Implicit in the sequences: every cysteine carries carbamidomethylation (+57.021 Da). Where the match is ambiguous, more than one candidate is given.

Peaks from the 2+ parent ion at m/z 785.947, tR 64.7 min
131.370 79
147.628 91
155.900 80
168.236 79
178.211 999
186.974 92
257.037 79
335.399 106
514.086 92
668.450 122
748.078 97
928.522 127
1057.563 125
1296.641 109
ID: LSVTLEEMAPLIVR
How sure: tentative, 60%
Fragment annotation: y6 = 668.450, y8 = 928.522, y9 = 1057.563

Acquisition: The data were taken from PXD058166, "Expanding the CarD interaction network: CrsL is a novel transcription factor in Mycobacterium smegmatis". The specimen is from Mycolicibacterium smegmatis. Sample details: material: cells; genotype: CarD-FLAG; treatment: anhydrotetracycline induction; dose: 1 ng/mL anhydrotetracycline; time: stationary phase (24 h); medium: Middlebrook 7H9 with 0.2% glycerol and 0.05% Tween 80; extract: anti-FLAG immunoprecipitation eluate. Enzyme used for proteolysis: trypsin. Which instrument and fragmentation? Orbitrap Fusion Lumos and HCD.